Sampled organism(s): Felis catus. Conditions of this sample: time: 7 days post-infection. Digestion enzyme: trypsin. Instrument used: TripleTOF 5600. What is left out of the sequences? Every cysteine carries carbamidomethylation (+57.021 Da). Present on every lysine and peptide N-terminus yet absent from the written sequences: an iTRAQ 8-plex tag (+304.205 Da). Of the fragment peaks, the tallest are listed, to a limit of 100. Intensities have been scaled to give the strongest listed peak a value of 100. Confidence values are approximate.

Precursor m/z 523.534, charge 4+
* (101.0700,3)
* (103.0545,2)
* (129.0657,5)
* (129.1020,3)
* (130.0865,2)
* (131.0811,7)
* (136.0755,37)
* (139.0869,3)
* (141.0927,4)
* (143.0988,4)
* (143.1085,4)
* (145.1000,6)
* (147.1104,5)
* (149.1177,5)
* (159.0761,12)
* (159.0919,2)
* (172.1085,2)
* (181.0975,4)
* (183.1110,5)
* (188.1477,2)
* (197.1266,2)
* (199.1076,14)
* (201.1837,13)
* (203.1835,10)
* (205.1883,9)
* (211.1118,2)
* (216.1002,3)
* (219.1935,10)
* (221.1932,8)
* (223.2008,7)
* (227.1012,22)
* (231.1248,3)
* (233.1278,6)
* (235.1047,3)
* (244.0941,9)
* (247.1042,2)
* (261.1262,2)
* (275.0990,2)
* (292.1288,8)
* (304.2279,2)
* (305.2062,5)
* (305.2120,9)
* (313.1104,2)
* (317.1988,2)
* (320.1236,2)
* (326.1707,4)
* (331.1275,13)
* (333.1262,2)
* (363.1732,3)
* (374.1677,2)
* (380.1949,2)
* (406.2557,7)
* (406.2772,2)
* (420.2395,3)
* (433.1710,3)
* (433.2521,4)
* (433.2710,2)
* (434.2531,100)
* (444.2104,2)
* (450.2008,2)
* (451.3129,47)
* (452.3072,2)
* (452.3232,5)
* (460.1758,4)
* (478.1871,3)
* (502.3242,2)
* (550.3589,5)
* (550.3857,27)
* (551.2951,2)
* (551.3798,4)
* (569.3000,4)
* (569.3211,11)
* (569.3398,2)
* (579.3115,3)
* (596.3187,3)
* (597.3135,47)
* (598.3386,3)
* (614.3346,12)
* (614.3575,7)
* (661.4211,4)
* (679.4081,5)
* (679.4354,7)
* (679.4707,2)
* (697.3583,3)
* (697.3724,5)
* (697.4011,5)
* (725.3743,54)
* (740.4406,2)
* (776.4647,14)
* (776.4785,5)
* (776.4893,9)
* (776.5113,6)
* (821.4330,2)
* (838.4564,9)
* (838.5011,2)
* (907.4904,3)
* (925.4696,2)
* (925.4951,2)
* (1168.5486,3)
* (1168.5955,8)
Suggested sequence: EYQISAGDFPEVK
Conf.: very high
Calculated mass: 2090.1145 Da | Backbone bonds with an ion: 10 of 12 | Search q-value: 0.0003 | From protein: EH domain containing 4 (EHD4, A0ABI7XMM9) | Location: 377-389 | Measured neutral mass: 2090.107 Da | Residues whose order the peaks leave open: A6-D8
Interpreted peaks: imm(Q) = 101.0700 | internal AG = 129.0657 | internal SA-28 = 131.0811 | imm(Y) = 136.0755 | internal SA = 159.0761 | internal PE-28 = 199.1076 | internal PE = 227.1012 | internal AGD = 244.0941 | internal YQ = 292.1288 | cleaved tag = 305.2120 | internal GDF = 320.1236 | internal PEV = 326.1707 | internal FPE = 374.1677 | a1 = 406.2557 | b1 = 434.2531 | y1 = 451.3129 | y2 = 550.3857 | a2 = 569.3211 | b2-18 = 579.3115 | b2 = 597.3135 | y3-18 = 661.4211 | y3 = 679.4354 | a3 = 697.3724 | b3 = 725.3743 | y4 = 776.4785 | b4-17 = 821.4330 | b4 = 838.4564 | b5-18 = 907.4904 | b5 = 925.4951 | b8 = 1168.5955